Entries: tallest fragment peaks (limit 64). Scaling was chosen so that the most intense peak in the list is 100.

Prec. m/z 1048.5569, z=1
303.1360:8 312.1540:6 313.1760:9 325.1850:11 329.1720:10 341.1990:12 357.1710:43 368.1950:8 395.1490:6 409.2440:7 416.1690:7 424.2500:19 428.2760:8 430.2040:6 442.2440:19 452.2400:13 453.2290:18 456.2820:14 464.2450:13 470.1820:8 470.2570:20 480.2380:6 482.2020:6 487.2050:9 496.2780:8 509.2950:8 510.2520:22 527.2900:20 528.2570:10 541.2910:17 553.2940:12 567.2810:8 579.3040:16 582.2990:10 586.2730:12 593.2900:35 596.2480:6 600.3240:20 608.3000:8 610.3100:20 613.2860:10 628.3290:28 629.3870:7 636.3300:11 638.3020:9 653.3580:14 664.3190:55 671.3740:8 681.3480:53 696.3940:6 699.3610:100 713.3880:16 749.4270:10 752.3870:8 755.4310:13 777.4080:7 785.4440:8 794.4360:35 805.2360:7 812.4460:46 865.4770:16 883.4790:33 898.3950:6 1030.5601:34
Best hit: QEVIGTAIAF
Reliability: high, 99%
Chemical formula: C48H77N11O15 | Calculated monoisotopic mass: 1047.5601 Da | Precursor mass error: -10.0 ppm | Cleavages seen: 7 of 9 | Observed mass: 1047.550 Da | Order not fixed by the main ion series: Q1-V3
Fragment assignments: b7 (699.36) | b7-H2O (681.35) | b8 (812.45) | b3 (357.17) | b8-H2O (794.44) | parent-H2O (1030.56) | b9 (883.48) | b6 (628.33) | b5-NH3 (510.25) | b4 (470.26) | a6 (600.32) | b6-H2O (610.31) | b5 (527.29) | y6 (579.30) | b9-H2O (865.48) | a3 (329.17) | a7 (671.37)

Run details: Sample origin: Homo sapiens. Experimental condition: material: pleural effusion cells; clinical group: epithelioid malignant pleural mesothelioma; extract: HLA class I peptides (W6/32 immunoprecipitation). No protease digestion was performed before the peptides were measured. Acquisition instrument: Bruker Daltonics timsTOF series.